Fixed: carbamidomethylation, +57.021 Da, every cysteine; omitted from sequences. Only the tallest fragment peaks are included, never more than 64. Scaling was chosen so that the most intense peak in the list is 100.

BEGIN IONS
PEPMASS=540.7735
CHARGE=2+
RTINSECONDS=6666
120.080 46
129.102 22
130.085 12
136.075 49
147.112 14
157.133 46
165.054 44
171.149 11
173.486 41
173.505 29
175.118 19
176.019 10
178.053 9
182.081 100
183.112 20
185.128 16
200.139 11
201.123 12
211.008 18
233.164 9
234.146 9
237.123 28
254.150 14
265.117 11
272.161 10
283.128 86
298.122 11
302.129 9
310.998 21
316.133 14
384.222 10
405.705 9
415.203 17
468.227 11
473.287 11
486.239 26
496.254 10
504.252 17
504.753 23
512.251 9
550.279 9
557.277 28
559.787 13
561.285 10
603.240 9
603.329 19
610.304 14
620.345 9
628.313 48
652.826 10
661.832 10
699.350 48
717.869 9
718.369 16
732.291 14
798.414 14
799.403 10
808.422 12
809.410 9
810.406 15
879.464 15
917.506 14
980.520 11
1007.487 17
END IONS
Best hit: APSMVAAAVTY 99%
Matched intensity: 39% | Cleavages seen: 6 of 10 | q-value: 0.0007 | Protein: ATP synthase F(0) complex subunit g, mitochondrial (Atp5mg, Q9CPQ8) | Protein positions: 12-22 | Measured neutral mass: 1079.532 Da
Matched peaks: 182.081 -> y1 +Y | 283.128 -> y2 +T | 486.239 -> b5 | 557.277 -> b6 +A | 628.313 -> b7 +A | 699.350 -> b8 +A | 798.414 -> b9 +V | 265.117 -> y2-H2O | 468.227 -> b5-H2O | 610.304 -> b7-H2O | 254.150 -> int(AVT-H2O) | 272.161 -> int(AVT) | 298.122 -> int(PSM-H2O) | 316.133 -> int(PSM) | 415.203 -> int(PSMV) | 136.075 -> Y immonium

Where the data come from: This one is from Mus musculus. Cleavage enzyme: trypsin. MS2 spectra: HCD, acquired on Orbitrap Fusion Lumos.